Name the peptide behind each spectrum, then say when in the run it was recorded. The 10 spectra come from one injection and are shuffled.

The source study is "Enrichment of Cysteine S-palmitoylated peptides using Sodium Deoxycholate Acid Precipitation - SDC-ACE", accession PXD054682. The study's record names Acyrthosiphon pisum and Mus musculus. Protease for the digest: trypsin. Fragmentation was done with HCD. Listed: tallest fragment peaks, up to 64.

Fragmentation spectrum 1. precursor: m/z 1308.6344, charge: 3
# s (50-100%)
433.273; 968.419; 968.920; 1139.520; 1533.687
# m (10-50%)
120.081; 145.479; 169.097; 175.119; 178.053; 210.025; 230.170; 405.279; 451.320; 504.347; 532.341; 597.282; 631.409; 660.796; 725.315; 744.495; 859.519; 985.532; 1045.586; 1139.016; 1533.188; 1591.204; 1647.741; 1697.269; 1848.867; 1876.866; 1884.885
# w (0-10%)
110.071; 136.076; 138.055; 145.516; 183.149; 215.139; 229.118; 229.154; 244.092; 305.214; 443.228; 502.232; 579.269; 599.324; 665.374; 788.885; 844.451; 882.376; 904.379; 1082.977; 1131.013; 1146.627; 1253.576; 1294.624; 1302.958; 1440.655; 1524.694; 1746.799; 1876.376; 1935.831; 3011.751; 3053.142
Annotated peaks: 175.119 y1 +R | 597.282 y4 +QYM | 579.269 y9++ | 660.796 y10++ +Y | 725.315 y11++ +E | 882.376 y14++ +GQE | 1935.831 y16 +TA | 968.419 y16++ | 1139.016 y19++ +ILD | 1533.188 y26++ | 433.273 b1 +(+304.21)-Q | 532.341 b2 +V | 631.409 b3 +V | 744.495 b4 +I | 859.519 b5 +D | 1045.586 b7 +GE | 1146.627 b8 +T | 405.279 a1 | 504.347 a2 | 1302.958 precursor-NH3+++ | 229.118 int ID | 244.092 int DQ | 502.232 int C(+57.02)LLD | 136.076 imm Y | 305.214 whole tag | 968.920 y16++ isotope | 1139.520 y19++ isotope
Proposed peptide: (+304.21)-QVVIDGETC(+57.02)LLDILDTAGQEEYSAMRDQYMR - near certain
Eluted at 94.6 min

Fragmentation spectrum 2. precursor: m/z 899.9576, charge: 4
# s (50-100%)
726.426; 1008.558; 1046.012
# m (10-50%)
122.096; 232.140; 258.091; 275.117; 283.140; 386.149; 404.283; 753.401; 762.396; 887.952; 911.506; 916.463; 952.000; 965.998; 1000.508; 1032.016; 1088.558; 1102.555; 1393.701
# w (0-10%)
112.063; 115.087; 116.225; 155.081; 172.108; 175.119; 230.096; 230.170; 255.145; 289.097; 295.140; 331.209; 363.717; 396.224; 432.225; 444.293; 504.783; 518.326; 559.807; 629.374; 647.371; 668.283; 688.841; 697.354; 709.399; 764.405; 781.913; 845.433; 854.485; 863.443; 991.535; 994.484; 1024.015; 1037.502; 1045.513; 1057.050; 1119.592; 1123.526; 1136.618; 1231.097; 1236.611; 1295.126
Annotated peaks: 175.119 y1 +R | 232.140 y2 +G | 331.209 y3 +V | 444.293 y4 +L | 629.374 y6 +GQ | 726.426 y7 +P | 363.717 y7++ | 854.485 y8 +Q | 911.506 y9 +G | 1008.558 y10 +P | 504.783 y10++ | 1136.618 y11 +Q | 1393.701 y13 +PC(+57.02) | 697.354 y13++ | 404.283 b1 +(+304.21)-V | 518.326 b2 +N | 647.371 b3 +E | 762.396 b4 +D | 863.443 b5 +T | 994.484 b6 +M | 1123.526 b7 +E | 1236.611 b8 +L | 753.401 b10++ +IR | 781.913 b11++ +G | 887.952 b13++ +PD | 916.463 b14++ +G | 965.998 b15++ +V | 1046.012 b16++ +C(+57.02) | 1102.555 b17++ +I | 1231.097 b19++ +PC(+57.02) | 1295.126 b20++ +Q | 709.399 y7-NH3 | 991.535 y10-NH3 | 1119.592 y11-NH3 | 688.841 y13-NH3++ | 845.433 b5-H2O | 1037.502 b16-NH3++ | 155.081 int GP | 230.096 int PC(+57.02)-CO | 258.091 int PC(+57.02) | 283.140 int QPG | 289.097 int C(+57.02)Q | 386.149 int PC(+57.02)Q | 396.224 int PGQL | 668.283 int PC(+57.02)QPGQ
Proposed peptide: (+304.21)-VNEDTMELIRGPDGVC(+57.02)IPC(+57.02)QPGQPGQLVGR - near certain
Eluted at 83.0 min

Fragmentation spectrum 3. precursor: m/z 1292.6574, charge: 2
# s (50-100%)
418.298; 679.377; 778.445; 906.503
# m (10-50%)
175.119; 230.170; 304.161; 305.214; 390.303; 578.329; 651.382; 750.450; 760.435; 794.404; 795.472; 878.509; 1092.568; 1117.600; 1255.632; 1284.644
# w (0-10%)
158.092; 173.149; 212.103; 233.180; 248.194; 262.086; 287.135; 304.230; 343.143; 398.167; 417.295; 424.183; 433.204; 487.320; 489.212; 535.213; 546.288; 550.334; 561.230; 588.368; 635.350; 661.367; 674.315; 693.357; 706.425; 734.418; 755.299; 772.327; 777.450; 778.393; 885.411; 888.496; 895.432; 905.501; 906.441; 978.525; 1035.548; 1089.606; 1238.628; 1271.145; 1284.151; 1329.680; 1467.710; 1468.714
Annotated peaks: 175.119 y1 +R | 304.161 y2 +E | 433.204 y3 +E | 546.288 y4 +L | 693.357 y5 +F | 794.404 y6 +T | 978.525 y8 +AI | 1035.548 y9 +G | 1092.568 y10 +G | 1255.632 y11 +Y | 1467.710 y13 +PD | 418.298 b1 +(+304.21)-I | 578.329 b2 +C(+57.02) | 679.377 b3 +T | 778.445 b4 +V | 906.503 b5 +Q | 1117.600 b7 +PN | 1329.680 b9 +PD | 158.092 y1-NH3 | 287.135 y2-NH3 | 661.367 b3-H2O | 760.435 b4-H2O | 888.496 b5-H2O | 390.303 a1 | 550.334 a2 | 651.382 a3 | 750.450 a4 | 878.509 a5 | 1089.606 a7 | 1284.151 precursor-NH3++ | 212.103 int PN | 262.086 int C(+57.02)T | 424.183 int PNPD | 489.212 int C(+57.02)TVQ | 561.230 int PDYGGA | 305.214 whole tag | 1284.644 precursor-NH3++ isotope | 1468.714 y13 isotope
Proposed peptide: (+304.21)-IC(+57.02)TVQPNPDYGGAITFLEER - near certain
Eluted at 86.4 min

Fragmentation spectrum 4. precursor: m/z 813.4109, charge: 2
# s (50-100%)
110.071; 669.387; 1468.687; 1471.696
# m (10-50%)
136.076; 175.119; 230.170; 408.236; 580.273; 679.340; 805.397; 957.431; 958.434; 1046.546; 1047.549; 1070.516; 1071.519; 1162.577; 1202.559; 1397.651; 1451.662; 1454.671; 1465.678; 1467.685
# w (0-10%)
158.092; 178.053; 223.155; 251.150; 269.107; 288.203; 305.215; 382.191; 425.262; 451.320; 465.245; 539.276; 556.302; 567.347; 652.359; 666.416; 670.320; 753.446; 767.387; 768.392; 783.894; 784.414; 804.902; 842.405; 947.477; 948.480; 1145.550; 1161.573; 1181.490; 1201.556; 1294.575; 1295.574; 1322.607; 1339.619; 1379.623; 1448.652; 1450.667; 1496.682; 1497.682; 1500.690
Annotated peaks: 175.119 y1 +R | 288.203 y2 +L | 425.262 y3 +H | 556.302 y4 +M | 669.387 y5 +I | 784.414 y6 +D | 947.477 y7 +Y | 1046.546 y8 +V | 1161.573 y9 +D | 465.245 b1 +(+304.21)-C(+57.02) | 580.273 b2 +D | 679.340 b3 +V | 842.405 b4 +Y | 957.431 b5 +D | 1070.516 b6 +I | 1201.556 b7 +M | 158.092 y1-NH3 | 408.236 y3-NH3 | 539.276 y4-NH3 | 652.359 y5-NH3 | 767.387 y6-NH3 | 804.902 precursor-NH3++ | 382.191 int IMH | 110.071 imm H | 136.076 imm Y | 305.215 whole tag | 958.434 b5 isotope
Proposed peptide: (+304.21)-C(+57.02)DVYDIMHLR - near certain
Eluted at 74.3 min

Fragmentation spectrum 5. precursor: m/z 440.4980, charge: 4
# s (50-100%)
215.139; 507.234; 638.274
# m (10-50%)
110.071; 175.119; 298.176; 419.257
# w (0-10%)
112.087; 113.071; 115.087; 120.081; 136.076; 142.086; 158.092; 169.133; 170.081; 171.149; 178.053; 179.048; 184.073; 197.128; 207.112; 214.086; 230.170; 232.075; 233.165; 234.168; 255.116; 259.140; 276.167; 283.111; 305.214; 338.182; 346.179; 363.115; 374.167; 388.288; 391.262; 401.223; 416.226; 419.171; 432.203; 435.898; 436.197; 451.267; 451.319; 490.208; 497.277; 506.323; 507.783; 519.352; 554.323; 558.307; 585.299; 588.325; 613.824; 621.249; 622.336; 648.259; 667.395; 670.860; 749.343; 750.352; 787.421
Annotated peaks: 175.119 y1 +R | 338.182 y2 +Y | 451.267 y3 +L | 588.325 y4 +H | 787.421 y6 +QA | 507.783 y8++ +AR | 558.307 y9++ +T | 622.336 y10++ +Q | 670.860 y11++ +P | 419.257 b1 +(+304.21)-N | 158.092 y1-NH3 | 613.824 y10-NH3++ | 391.262 a1 | 110.071 imm H | 112.087 imm R-NH3 | 136.076 imm Y | 305.214 whole tag
Proposed peptide: (+304.21)-NPQTARQAHLYR - near certain
Eluted at 34.1 min

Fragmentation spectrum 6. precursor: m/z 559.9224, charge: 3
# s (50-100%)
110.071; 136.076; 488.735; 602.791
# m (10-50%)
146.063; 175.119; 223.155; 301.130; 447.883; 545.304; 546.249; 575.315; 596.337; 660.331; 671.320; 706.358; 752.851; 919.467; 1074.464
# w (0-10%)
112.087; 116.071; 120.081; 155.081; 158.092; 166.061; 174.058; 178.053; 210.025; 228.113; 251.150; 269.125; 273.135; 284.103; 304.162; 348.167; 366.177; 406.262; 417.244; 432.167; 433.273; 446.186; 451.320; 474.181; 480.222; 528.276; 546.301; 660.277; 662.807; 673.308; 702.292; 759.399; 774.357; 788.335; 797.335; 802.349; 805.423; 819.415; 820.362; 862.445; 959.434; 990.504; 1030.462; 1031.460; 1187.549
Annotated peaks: 175.119 y1 +R | 304.162 y2 +E | 417.244 y3 +L | 545.304 y4 +Q | 660.331 y5 +D | 488.735 y7++ +C(+57.02)R | 546.249 y8++ +D | 602.791 y9++ +I | 671.320 y10++ +H | 447.883 y10+++ | 752.851 y11++ +Y | 174.058 b1 +(+42.01)-M | 474.181 b3 +YH | 702.292 b5 +ID | 158.092 y1-NH3 | 528.276 y4-NH3 | 959.434 y7-NH3 | 480.222 y7-NH3++ | 1074.464 y8-NH3 | 1187.549 y9-NH3 | 662.807 y10-NH3++ | 146.063 a1 | 446.186 a3 | 223.155 int HI-CO | 251.150 int HI | 273.135 int YH-CO | 301.130 int YH | 366.177 int HID | 432.167 int DC(+57.02)R | 110.071 imm H | 112.087 imm R-NH3 | 136.076 imm Y
Proposed peptide: (+42.01)-MYHIDC(+57.02)RDQLER - near certain
Eluted at 52.3 min

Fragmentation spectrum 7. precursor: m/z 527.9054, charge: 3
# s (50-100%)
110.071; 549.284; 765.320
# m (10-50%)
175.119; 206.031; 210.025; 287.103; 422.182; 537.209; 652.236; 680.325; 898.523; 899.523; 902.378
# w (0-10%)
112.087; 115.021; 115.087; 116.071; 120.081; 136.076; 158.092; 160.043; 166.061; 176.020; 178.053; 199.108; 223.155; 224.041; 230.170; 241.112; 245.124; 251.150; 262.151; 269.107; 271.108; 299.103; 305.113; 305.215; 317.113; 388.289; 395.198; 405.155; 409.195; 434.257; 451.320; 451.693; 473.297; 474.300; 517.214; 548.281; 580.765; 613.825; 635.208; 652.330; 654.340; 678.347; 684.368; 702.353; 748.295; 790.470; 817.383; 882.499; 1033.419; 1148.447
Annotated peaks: 175.119 y1 +R | 262.151 y2 +S | 422.182 y3 +C(+57.02) | 537.209 y4 +D | 269.107 y4++ | 652.236 y5 +D | 765.320 y6 +L | 902.378 y7 +H | 451.693 y7++ | 1033.419 y8 +M | 517.214 y8++ | 1148.447 y9 +D | 434.257 b1 +(+304.21)-E | 549.284 b2 +D | 680.325 b3 +M | 817.383 b4 +H | 409.195 b4++ | 580.765 b7++ +LDD | 158.092 y1-NH3 | 245.124 y2-NH3 | 405.155 y3-NH3 | 635.208 y5-NH3 | 748.295 y6-NH3 | 652.330 a3 | 223.155 int HL-CO | 251.150 int HL | 110.071 imm H | 112.087 imm R-NH3 | 305.215 whole tag
Proposed peptide: (+304.21)-EDMHLDDC(+57.02)SR - near certain
Eluted at 42.7 min

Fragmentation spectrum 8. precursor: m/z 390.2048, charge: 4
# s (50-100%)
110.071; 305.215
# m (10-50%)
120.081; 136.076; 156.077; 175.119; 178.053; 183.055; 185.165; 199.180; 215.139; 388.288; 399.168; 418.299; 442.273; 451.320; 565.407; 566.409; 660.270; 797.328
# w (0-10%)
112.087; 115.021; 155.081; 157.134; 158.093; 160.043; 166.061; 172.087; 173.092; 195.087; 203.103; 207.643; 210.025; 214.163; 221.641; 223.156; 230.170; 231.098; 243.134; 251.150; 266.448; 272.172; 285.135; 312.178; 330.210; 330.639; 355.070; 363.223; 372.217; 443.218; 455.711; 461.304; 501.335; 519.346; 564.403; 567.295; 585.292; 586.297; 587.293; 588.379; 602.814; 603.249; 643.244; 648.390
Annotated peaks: 175.119 y1 +R | 312.178 y2 +H | 443.218 y3 +M | 603.249 y4 +C(+57.02) | 660.270 y5 +G | 330.639 y5++ | 797.328 y6 +H | 399.168 y6++ | 266.448 y6+++ | 455.711 y7++ +L | 418.299 b1 +(+304.21)-L | 519.346 b2 +T | 648.390 b3 +E | 158.093 y1-NH3 | 643.244 y5-NH3 | 501.335 b2-H2O | 195.087 int HG | 203.103 int TE-CO | 215.139 int EL-CO | 223.156 int LH-CO | 231.098 int TE | 243.134 int EL | 251.150 int LH | 110.071 imm H | 112.087 imm R-NH3 | 305.215 whole tag
Proposed peptide: (+304.21)-LTELHGC(+57.02)MHR - near certain
Eluted at 47.7 min

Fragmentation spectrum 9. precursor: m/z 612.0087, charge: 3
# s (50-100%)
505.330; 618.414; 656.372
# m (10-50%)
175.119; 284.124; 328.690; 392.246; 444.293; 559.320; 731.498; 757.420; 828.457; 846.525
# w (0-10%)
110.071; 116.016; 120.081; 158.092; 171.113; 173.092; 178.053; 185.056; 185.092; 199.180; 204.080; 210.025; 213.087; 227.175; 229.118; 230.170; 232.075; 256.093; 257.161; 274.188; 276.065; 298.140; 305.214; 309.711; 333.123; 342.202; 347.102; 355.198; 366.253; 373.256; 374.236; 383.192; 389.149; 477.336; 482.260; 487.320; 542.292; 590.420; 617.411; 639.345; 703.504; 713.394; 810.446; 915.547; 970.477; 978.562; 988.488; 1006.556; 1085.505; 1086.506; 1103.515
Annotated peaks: 175.119 y1 +R | 274.188 y2 +V | 373.256 y3 +V | 444.293 y4 +A | 559.320 y5 +D | 656.372 y6 +P | 328.690 y6++ | 757.420 y7 +T | 828.457 y8 +A | 988.488 y9 +C(+57.02) | 1103.515 y10 +D | 392.246 b1 +(+304.21)-S | 505.330 b2 +I | 618.414 b3 +L | 731.498 b4 +L | 846.525 b5 +D | 1006.556 b6 +C(+57.02) | 158.092 y1-NH3 | 257.161 y2-NH3 | 542.292 y5-NH3 | 639.345 y6-NH3 | 810.446 y8-H2O | 970.477 y9-H2O | 1085.505 y10-H2O | 487.320 b2-H2O | 477.336 a2 | 590.420 a3 | 703.504 a4 | 978.562 a6 | 171.113 int AV | 173.092 int AT | 185.092 int PD-CO | 199.180 int IL-CO | 204.080 int C(+57.02)A-CO | 213.087 int PD | 227.175 int IL | 229.118 int LD | 232.075 int C(+57.02)A | 276.065 int DC(+57.02) | 284.124 int PDA | 333.123 int C(+57.02)AT | 342.202 int LLD | 347.102 int DC(+57.02)A | 383.192 int PDAV | 389.149 int LDC(+57.02) | 482.260 int PDAVV | 305.214 whole tag | 1086.506 y10-H2O isotope
Proposed peptide: (+304.21)-SILLDC(+57.02)ATPDAVVR - near certain
Eluted at 77.8 min

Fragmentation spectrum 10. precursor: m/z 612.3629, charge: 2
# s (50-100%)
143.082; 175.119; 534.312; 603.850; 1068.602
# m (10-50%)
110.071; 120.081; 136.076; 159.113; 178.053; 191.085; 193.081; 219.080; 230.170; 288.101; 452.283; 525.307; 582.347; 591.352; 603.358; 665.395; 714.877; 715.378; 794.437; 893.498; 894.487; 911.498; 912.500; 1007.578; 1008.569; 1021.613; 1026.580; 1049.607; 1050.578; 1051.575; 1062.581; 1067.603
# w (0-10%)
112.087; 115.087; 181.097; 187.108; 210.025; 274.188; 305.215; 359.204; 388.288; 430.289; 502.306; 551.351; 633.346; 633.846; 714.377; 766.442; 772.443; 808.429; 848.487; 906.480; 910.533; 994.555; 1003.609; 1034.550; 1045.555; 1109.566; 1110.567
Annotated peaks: 175.119 y1 +R | 430.289 y3 +VR | 772.443 y6 +VNE | 452.283 b1 +(+304.21)-F | 551.351 b2 +V | 665.395 b3 +N | 794.437 b4 +E | 893.498 b5 +V | 1049.607 b6 +R | 525.307 b6++ | 766.442 a4 | 1021.613 a6 | 603.358 precursor-H2O++ | 603.850 precursor-NH3++ | 112.087 imm R-NH3 | 120.081 imm F | 305.215 whole tag
Proposed peptide: (+304.21)-FVNEVRR - very likely
Eluted at 46.2 min